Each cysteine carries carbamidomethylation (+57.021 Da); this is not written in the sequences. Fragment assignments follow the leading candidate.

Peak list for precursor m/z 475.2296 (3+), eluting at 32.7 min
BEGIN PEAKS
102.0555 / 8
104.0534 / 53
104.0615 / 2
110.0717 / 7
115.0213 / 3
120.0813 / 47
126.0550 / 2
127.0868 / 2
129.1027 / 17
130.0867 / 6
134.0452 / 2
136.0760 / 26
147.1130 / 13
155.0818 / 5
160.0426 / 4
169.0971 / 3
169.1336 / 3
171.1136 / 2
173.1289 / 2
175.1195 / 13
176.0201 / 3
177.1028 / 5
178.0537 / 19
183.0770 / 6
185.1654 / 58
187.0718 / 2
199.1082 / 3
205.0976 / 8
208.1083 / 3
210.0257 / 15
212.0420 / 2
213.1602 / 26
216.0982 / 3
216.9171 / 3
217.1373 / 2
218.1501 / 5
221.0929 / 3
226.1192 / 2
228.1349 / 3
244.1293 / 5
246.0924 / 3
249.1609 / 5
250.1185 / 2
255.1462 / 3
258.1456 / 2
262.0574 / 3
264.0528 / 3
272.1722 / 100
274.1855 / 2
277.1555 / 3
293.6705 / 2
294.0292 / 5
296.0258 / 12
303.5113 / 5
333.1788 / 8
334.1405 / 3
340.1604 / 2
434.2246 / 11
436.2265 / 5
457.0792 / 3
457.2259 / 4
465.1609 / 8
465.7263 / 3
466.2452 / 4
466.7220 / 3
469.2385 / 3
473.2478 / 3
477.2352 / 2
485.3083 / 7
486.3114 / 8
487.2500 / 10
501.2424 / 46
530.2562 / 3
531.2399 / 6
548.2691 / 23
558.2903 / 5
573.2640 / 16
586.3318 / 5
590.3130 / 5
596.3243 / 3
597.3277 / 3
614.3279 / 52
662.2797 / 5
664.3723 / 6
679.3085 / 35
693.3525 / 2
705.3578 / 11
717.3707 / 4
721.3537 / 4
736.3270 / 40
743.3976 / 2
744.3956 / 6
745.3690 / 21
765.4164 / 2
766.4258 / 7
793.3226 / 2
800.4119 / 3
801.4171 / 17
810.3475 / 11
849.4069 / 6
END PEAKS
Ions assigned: {"102.06": "immonium E", "104.05": "immonium M", "129.10": "y(1)-H2O", "130.09": "y(1)-NH3", "147.11": "y(1)", "258.15": "y(2)-H2O", "333.18": "y(3)", "340.16": "y(6)++", "434.22": "y(4)", "473.25": "a(4)", "501.24": "b(4)", "530.26": "y(5)-H2O", "531.24": "y(5)-NH3", "548.27": "y(5)", "586.33": "a(5)", "614.33": "b(5)", "662.28": "y(6)-NH3", "679.31": "y(6)", "717.37": "a(6)", "745.37": "b(6)", "793.32": "y(7)-NH3", "810.35": "y(7)"}
Candidates, best first: {"NRTELMMNTGEK": "confident"}
Modifications: none | Molecular formula: C56H98N18O21S2 | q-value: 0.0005 | Neutral mass: 1422.667 Da | Residues the ladder does not order: N1-E4, G10-E11

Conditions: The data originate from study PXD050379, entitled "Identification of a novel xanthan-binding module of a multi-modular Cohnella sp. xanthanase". Sample source (organism): Cohnella sp. Sample conditions: strain: 56 VKM B-36720; genome: JAZDQE000000000; material: culture supernatant (secretome); extract: in-gel tryptic digest. Protease for the digest: trypsin. Fragmentation: HCD; instrument: Q Exactive HF.